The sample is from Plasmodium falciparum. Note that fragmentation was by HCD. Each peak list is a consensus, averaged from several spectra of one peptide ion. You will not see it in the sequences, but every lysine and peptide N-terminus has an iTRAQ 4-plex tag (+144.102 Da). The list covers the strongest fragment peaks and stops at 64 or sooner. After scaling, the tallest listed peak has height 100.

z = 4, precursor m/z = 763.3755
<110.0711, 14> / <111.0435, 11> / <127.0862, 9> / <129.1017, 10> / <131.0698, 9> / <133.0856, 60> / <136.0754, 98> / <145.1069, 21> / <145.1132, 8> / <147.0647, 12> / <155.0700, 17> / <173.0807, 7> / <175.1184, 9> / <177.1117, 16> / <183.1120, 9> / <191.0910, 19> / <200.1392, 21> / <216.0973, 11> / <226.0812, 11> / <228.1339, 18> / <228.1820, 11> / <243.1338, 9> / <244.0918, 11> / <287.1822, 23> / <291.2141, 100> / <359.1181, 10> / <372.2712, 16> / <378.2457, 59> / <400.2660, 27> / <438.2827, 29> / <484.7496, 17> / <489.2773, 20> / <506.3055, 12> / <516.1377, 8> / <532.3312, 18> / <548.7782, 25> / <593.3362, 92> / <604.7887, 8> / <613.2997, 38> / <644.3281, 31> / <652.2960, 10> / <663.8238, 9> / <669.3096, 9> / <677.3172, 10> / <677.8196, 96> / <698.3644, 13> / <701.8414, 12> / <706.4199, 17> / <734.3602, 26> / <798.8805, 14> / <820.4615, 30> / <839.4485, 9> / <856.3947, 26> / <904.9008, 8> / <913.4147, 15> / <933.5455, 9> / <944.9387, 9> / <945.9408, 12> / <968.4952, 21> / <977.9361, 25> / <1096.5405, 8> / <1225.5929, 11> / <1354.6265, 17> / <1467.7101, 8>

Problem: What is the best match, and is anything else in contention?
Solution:
1. KDGSYEQEEIEDNEYINISQSK [almost certain, 99%]

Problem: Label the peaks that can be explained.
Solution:
136.0754 imm. Y
145.1069 tag ion
200.1392 int. IN-28
216.0973 int. SQ
226.0812 int. NE-18
228.1339 int. IN
243.1338 int. EI
244.0918 int. NE
291.2141 y1
359.1181 int. EDN
378.2457 y2
484.7496 b6^2
489.2773 y3-17
506.3055 y3
532.3312 b2
548.7782 b7^2
593.3362 y4
604.7887 b8-17^2
613.2997 b8^2
669.3096 b9-17^2
677.8196 b9^2
706.4199 y5
734.3602 b10^2
798.8805 b11^2
820.4615 y6
839.4485 b5
856.3947 b12^2
904.9008 b13-17^2
913.4147 b13^2
933.5455 y7
968.4952 b6
977.9361 b14^2
1096.5405 b7
1225.5929 b8
1354.6265 b9
1467.7101 b10

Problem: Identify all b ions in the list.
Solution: b2, b5, b6, b7, b8, b9, b10, b11, b12, b13 and b14.

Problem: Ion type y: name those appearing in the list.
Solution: y1, y2, y3, y4, y5, y6 and y7.

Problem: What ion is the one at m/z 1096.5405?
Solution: It is b7 at m/z 1096.5405: the first 7 residues (KDGSYEQ), charge 1+.